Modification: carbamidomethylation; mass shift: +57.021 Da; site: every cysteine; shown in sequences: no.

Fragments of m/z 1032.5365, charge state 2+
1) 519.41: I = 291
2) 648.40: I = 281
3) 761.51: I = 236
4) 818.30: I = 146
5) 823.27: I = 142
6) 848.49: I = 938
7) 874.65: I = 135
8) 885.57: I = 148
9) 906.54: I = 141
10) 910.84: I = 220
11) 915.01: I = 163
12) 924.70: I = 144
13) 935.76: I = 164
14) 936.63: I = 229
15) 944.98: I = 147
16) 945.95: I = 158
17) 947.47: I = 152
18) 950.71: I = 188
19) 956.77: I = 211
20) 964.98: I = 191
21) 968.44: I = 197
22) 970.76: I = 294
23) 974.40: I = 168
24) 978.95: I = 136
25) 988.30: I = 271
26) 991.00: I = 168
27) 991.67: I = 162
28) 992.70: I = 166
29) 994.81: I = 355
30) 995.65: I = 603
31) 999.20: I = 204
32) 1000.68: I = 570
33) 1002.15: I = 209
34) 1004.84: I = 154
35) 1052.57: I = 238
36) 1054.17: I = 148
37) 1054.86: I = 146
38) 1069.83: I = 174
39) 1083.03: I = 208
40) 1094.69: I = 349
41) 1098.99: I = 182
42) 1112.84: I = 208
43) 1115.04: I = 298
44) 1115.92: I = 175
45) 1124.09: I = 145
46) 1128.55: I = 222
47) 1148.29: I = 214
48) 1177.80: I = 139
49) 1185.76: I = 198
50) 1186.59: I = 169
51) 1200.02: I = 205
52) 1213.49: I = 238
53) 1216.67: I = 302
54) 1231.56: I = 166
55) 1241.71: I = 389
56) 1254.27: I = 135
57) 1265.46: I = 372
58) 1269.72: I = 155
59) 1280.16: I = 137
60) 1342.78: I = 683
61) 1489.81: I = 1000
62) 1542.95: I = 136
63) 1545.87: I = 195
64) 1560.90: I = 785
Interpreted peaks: y4 = 519.41, y5 = 648.40, y6 = 761.51, y7 = 848.49, y8 = 995.65, y9 = 1094.69, y10 = 1241.71, y11 = 1342.78, y12 = 1489.81, y13 = 1560.90, b10 = 1216.67, b13 = 1545.87, b9-NH3 = 1052.57
Assignment: YLNIAFTM(+15.99)VFSLECVLK
Estimated confidence: 0.99
Close rivals: none close
Error: +5.5 ppm | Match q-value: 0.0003

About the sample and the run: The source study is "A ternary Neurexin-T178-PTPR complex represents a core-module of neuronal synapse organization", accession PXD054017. Organisms in this study: Mus musculus and Rattus norvegicus. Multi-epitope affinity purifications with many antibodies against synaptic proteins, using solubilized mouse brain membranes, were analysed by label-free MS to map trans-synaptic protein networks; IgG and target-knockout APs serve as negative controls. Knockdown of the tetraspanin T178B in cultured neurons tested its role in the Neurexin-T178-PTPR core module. Sample details: material: brain membrane fraction; treatment: affinity purification with anti-CAC1E; method: Orbitrap Elite, CID top10. Protein digestion was performed with trypsin. Tandem mass spectra were obtained by CID. Expect fragment mass errors of up to 0.5 m/z.